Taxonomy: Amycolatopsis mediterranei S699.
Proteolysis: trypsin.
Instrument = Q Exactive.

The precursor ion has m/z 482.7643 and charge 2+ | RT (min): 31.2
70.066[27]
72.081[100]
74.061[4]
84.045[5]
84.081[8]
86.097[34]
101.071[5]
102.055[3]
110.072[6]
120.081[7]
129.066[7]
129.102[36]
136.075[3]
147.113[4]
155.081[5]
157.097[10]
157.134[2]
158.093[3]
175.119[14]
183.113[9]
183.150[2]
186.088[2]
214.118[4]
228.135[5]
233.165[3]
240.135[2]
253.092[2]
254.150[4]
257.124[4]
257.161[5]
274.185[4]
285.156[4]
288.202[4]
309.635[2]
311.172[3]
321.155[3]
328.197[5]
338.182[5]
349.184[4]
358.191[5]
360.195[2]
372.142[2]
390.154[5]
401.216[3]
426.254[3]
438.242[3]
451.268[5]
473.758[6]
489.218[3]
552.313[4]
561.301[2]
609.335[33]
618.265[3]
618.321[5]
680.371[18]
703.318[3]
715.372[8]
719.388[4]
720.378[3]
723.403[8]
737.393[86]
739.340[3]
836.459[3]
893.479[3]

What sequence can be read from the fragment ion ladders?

The neutral mass of the precursor (m/z 482.7643, 2+) is 963.514 Da.

Here is the y series, read from the C-terminus and starting from water plus a proton (19.018):
y1 175.119: +156.101 = R
y2 338.182: +163.063 = Y
y3 451.268: +113.086 = L/I
y4 552.313: +101.045 = T
y5 609.335: +57.022 = G
y6 680.371: +71.036 = A
y7 737.393: +57.022 = G
y8 836.459: +99.066 = V
y9 893.479: +57.020 = G
How far from the last y ion to MH+? 71.04 = A

b series, read from the N-terminus, beginning at a proton (1.007):
b ion 129.066: +128.059 = possibly Q, or A + G (order not shown)
b ion 228.135: +99.069 = V
b ion 285.156: +57.021 = G

The match is the peptide AGVGAGTLYR. Its calculated mass is 963.514 Da. Note that the steps do not separate L from I.

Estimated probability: 0.99
Identified fragments:
- 175.119: y1
- 338.182: y2
- 451.268: y3
- 552.313: y4
- 609.335: y5
- 680.371: y6
- 737.393: y7
- 836.459: y8
- 893.479: y9
- 129.066: b2
- 228.135: b3
- 285.156: b4
- 158.093: y1-NH3
- 321.155: y2-NH3
- 719.388: y7-H2O
- 360.195: y7-H2O++
- 438.242: y9-H2O++
- 101.071: a2
- 257.161: a4
- 473.758: precursor-H2O++
- 129.102: int. GV-CO
- 157.097: int. GV
- 186.088: int. GAG
- 214.118: int. GVG
- 72.081: V immonium
- 74.061: T immonium
- 86.097: L/I immonium
- 136.075: Y immonium
Probable co-eluting peptide: DHHVEIPGTGEVR [z=3] - b2 253.092, y2 274.185, b3 390.154, b4 489.218, y5 561.301, b5 618.265, y6 618.321, y7 715.372